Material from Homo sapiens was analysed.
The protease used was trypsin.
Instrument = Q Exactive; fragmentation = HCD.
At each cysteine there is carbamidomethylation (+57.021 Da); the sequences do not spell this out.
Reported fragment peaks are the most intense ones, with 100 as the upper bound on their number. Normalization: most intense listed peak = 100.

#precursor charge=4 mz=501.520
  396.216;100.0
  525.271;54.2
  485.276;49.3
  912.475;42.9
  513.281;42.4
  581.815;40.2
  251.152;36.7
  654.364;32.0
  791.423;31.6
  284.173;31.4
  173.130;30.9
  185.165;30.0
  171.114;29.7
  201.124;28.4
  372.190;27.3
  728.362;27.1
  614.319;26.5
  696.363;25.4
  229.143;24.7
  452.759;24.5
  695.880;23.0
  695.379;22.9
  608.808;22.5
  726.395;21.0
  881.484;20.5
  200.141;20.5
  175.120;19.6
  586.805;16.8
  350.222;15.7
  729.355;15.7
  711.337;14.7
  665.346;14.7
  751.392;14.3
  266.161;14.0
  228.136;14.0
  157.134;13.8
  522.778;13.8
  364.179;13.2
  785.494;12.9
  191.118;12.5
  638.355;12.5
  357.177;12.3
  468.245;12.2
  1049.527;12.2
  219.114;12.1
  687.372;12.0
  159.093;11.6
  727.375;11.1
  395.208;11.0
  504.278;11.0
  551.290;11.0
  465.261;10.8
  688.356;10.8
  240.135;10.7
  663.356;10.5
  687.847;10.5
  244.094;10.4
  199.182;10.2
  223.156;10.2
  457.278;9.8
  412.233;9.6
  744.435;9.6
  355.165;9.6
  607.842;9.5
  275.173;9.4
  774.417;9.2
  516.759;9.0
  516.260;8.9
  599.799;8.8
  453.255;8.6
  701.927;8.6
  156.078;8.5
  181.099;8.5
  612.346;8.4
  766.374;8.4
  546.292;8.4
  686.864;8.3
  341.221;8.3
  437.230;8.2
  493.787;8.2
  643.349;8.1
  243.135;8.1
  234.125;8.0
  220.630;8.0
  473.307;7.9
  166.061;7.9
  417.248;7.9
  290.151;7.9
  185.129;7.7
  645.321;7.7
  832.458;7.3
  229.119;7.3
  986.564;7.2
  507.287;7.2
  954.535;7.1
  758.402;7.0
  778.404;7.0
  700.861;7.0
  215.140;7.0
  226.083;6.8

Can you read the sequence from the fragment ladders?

Taking the precursor at m/z 501.520 with its charge of 4+, we get a neutral mass of 2002.051 Da.

y ladder, starting at 19.018 for water plus a proton, read from the C-terminus:
y2 284.173: +265.155 = tentatively H + K, order unknown
y3 412.233: +128.060 = Q
y4 513.281: +101.048 = T
y5 612.346: +99.065 = V
y6 726.395: +114.049 = N
y7 912.475: +186.080 = W
y8 1049.527: +137.052 = H
Gap between the last y ion and the whole peptide (MH+): 953.53 = a gap, left open

b series read N-terminus first; origin at a proton (1.007):
b? 372.190: +371.183 = a gap, left open
b? 485.276: +113.086 = L/I
b? 614.319: +129.043 = E
b? 728.362: +114.043 = N
b? 954.535: +226.173 = tentatively L/I + L/I

These steps get as far as <gap 371.183>LEN<gap 226.173>HWNVTQ<gap 265.155>, leaving the gaps open. L stands for leucine or isoleucine, which have the same mass.

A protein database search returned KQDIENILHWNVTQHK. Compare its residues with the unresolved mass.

371.183 Da is KQD, whose residues add up to 371.180.
226.173 Da is IL, whose residues add up to 226.168.
265.155 Da is HK, whose residues add up to 265.154.
Its calculated mass is 2002.038 Da, and the precursor gives 2002.051.

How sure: confident, 99%
Peaks accounted for: Imm-W 159.093 | b2-NH3+ 240.135 | y2-H2O+ 266.161 | y2+ 284.173 | internal-NIL 341.221 | b3-NH3+ 355.165 | internal-QDI 357.177 | b3+ 372.190 | y3-NH3+ 395.208 | y3+ 412.233 | internal-LHW 437.230 | a4+ 457.278 | b4-NH3+ 468.245 | b4+ 485.276 | y4+ 513.281 | y8-H2O++ 516.260 | y8-NH3++ 516.759 | y8++ 525.271 | y9++ 581.815 | y5+ 612.346 | b5+ 614.319 | y10++ 638.355 | y11-NH3++ 686.864 | b11-NH3++ 687.847 | y11++ 695.379 | y11++ isotope 695.880 | b11++ 696.363 | b6-NH3+ 711.337 | y6+ 726.395 | b6+ 728.362 | y12-NH3++ 751.392 | y7+ 912.475 | b8+ 954.535 | y8+ 1049.527